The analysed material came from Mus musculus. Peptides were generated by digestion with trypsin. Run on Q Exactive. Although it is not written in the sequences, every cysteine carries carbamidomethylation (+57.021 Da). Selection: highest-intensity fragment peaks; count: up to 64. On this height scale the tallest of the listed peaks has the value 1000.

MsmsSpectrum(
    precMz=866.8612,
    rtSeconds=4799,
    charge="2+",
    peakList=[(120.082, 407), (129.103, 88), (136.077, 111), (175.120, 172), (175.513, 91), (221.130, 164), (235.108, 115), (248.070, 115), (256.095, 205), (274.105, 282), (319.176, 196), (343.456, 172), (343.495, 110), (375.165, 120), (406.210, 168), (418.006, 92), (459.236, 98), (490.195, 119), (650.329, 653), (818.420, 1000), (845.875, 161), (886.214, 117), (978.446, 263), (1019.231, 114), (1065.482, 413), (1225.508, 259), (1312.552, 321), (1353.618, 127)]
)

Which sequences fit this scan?
1. GDTFSCSCPAPFSGSR (almost certain)

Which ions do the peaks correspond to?
818.420 y(8) | 650.329 y(6) | 1065.482 y(10) | 120.082 Imm-F | 1312.552 y(12) | 274.105 b(3) | 978.446 y(9) | 1225.508 y(11) | 256.095 b(3)-18 | 319.176 y(3) | 175.120 y(1) | 406.210 y(4) | 490.195 b(5)-18 | 248.070 SC internal | 235.108 FS internal

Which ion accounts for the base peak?
mz=818.420; ion=y(8); description=the last 8 residues (PAPFSGSR), charge 1+

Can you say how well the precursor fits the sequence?
Theory gives m/z 866.8563; the error is then +5.6 ppm.

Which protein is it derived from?
Factor VII-activating protease (Habp2, Q8K0D2), residues 90 to 105.